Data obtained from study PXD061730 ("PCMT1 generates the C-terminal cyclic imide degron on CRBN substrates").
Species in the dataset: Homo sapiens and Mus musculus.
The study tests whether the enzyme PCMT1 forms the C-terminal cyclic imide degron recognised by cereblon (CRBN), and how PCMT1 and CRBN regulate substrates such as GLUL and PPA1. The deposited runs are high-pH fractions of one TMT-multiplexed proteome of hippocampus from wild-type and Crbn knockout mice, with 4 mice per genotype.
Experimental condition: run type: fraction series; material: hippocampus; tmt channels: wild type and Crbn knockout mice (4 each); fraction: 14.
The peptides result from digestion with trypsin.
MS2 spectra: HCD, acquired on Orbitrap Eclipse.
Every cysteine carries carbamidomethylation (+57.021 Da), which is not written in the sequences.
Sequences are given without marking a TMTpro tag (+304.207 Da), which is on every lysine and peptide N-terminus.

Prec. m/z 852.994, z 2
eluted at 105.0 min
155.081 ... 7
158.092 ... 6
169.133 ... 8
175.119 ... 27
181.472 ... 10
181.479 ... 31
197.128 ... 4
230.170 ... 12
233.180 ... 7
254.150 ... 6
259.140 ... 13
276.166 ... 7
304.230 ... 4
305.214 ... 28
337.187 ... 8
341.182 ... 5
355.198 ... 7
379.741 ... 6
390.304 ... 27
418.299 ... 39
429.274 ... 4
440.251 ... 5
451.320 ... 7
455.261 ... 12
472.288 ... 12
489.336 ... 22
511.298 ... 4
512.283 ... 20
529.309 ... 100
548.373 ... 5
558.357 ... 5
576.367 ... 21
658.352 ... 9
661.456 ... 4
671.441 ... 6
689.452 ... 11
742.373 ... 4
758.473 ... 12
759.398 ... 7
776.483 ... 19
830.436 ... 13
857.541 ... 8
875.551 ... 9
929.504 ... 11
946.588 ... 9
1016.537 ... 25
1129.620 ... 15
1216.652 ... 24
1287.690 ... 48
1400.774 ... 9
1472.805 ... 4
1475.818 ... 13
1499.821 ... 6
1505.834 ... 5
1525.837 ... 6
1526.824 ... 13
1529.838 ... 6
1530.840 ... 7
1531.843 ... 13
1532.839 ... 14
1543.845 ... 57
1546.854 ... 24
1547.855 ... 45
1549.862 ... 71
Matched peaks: y1 +R (175.119); y2 +T (276.166); y4 +PV (472.288); y5 +G (529.309); y6 +E (658.352); y7 +T (759.398); y8 +A (830.436); y9 +V (929.504); y10 +S (1016.537); y11 +I (1129.620); y12 +S (1216.652); y13 +A (1287.690); b1 +L (418.299); b2 +A (489.336); b3 +S (576.367); b4 +I (689.452); b5 +S (776.483); b6 +V (875.551); b7 +A (946.588); y1-NH3 (158.092); y2-NH3 (259.140); y4-NH3 (455.261); y5-H2O (511.298); y5-NH3 (512.283); y7-NH3 (742.373); b3-H2O (558.357); b4-H2O (671.441); b5-H2O (758.473); b6-H2O (857.541); a1 (390.304); a3 (548.373); a4 (661.456); internal-GP (155.081); internal-PV-CO (169.133); internal-PV (197.128); internal-GPV (254.150); internal-GPVT (355.198); whole tag (305.214)
Best candidate: LASISVATEGPVTR
Match confidence: firm, 99%
Modifications: only the fixed ones
Intensity explained: 61%
Bond coverage: 12 of 13
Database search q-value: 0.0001
Protein's organism: Mus musculus
Precursor neutral mass: 1703.973 Da
Order taken from the database: P11-V12